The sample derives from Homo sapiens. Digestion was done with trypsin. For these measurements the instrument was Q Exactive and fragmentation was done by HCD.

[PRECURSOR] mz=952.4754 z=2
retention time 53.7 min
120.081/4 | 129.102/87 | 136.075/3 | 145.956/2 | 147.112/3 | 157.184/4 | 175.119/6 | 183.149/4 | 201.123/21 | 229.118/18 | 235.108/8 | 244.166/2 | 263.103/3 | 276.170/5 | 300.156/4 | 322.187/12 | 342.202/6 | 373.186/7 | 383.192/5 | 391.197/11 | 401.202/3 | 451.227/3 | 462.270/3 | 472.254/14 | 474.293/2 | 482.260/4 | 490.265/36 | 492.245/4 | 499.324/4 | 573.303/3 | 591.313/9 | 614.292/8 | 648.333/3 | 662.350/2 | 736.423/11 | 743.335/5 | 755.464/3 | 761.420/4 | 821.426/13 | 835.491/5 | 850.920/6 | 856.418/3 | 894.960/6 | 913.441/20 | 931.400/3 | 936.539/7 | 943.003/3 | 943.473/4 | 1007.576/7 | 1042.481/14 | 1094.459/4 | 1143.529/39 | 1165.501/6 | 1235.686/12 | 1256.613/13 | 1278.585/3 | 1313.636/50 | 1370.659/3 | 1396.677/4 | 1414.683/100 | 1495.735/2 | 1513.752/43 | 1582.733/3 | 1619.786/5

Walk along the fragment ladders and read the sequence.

The precursor ion at m/z 952.4754 carries charge 2+, so its neutral mass is 1902.936 Da.

y ladder, read from the C-terminal end, beginning with water plus a proton (19.018):
y1 175.119: +156.101 = R
y2 322.187: +147.068 = F
y3 451.227: +129.040 = E
y4 614.292: +163.065 = Y
y5 743.335: +129.043 = E
y6 856.418: +113.083 = L/I
y7 913.441: +57.023 = G
y8 1042.481: +129.040 = E
y9 1143.529: +101.048 = T
y10 1256.613: +113.084 = L/I
y11 1313.636: +57.023 = G
y12 1414.683: +101.047 = T
y13 1513.752: +99.069 = V
Beyond the last y ion, up to the whole peptide (MH+): 390.19 = residues not identified by this step

b ions in order from the N-terminus, measured from a proton (1.007):
b2 263.103: +262.096 = possibly D + F, or M + M (order not shown)
b3 391.197: +128.094 = K
b4 490.265: +99.068 = V
b5 591.313: +101.048 = T
b6 648.333: +57.020 = G
b7 761.420: +113.087 = L/I

Sequence with mass gaps: <gap 262.096>KVTGLTEGLEYEFR. Leu and Ile weigh the same, so both are written L.

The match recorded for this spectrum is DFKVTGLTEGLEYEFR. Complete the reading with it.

DF accounts for the 262.096 gap (calc. 262.095).
Total: 1902.936 Da calculated, 1902.936 Da from the precursor.

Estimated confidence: confident, 99%
Matched peaks: 175.119 = y1; 322.187 = y2; 451.227 = y3; 614.292 = y4; 743.335 = y5; 856.418 = y6; 913.441 = y7; 1042.481 = y8; 1143.529 = y9; 1256.613 = y10; 1313.636 = y11; 1414.683 = y12; 1513.752 = y13; 821.426 = y14^2+; 894.960 = y15^2+; 263.103 = b2; 391.197 = b3; 490.265 = b4; 591.313 = b5; 648.333 = b6; 761.420 = b7; 1396.677 = y12-H2O; 1495.735 = y13-H2O; 373.186 = b3-H2O; 472.254 = b4-H2O; 573.303 = b5-H2O; 235.108 = a2; 462.270 = a4; 943.473 = precursor-H2O^2+; 201.123 = VT internal; 276.170 = FK internal; 300.156 = EGL internal; 401.202 = GLTE internal; 120.081 = immonium F; 136.075 = immonium Y